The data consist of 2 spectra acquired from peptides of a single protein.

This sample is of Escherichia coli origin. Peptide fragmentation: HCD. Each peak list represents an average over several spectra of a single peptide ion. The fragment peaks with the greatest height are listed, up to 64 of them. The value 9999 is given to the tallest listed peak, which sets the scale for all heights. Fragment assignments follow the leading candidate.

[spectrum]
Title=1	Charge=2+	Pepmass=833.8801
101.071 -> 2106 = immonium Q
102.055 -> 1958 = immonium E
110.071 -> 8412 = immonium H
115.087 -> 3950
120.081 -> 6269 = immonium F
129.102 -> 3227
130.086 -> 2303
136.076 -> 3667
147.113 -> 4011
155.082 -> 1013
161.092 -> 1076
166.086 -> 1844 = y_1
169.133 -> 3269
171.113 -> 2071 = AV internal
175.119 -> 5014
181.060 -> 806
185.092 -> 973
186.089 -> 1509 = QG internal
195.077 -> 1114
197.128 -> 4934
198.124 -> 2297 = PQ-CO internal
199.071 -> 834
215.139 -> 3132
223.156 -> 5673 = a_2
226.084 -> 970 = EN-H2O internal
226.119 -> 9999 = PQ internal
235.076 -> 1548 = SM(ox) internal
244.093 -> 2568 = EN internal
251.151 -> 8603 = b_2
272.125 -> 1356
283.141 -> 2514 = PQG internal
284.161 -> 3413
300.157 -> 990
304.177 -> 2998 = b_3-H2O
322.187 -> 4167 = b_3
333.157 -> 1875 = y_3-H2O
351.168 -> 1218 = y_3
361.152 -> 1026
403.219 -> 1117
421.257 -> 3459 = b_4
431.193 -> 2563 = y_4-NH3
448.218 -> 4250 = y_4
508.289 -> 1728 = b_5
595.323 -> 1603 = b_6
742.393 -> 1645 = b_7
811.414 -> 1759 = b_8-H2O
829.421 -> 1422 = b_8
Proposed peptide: HLAVSSFSM(ox)ENPQGF
Confidence in the match: confident, 99%
Other possibilities: -

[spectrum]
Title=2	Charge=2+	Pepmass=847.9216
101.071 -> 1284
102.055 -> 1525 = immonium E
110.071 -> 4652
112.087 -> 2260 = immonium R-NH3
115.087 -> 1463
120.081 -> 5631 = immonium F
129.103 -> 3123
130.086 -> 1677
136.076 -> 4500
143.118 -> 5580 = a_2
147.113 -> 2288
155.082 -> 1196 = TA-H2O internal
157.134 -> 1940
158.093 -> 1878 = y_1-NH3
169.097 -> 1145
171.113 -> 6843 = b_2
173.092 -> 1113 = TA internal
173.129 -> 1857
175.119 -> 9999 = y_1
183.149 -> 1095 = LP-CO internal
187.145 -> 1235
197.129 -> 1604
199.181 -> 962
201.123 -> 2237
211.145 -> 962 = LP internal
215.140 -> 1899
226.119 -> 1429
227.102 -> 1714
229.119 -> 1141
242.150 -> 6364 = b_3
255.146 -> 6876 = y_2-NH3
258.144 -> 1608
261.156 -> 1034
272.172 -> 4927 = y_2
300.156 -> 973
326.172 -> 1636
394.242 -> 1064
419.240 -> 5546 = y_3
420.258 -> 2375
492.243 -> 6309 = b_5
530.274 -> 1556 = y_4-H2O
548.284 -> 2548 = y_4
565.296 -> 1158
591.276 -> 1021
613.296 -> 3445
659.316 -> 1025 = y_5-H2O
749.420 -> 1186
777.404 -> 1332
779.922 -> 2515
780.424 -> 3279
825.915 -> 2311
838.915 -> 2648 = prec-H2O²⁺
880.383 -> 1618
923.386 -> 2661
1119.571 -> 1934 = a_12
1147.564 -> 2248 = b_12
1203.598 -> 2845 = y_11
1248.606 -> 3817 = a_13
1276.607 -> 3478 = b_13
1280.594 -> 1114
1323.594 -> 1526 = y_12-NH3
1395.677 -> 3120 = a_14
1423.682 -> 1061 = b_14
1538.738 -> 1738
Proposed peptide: GLAIDTALPSGEEFPR with a sodium ion in place of a proton (+21.982 Da) (unlocalised)
Confidence in the match: confident, 99%
Other possibilities: -

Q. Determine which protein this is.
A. Glucans biosynthesis protein G (mdoG, P33136).

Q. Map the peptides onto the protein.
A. GLAIDTALPSGEEFPR (172-187), HLAVSSFSMENPQGF (296-310).

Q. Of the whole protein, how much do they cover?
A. 31 of 511 residues, which is 6%.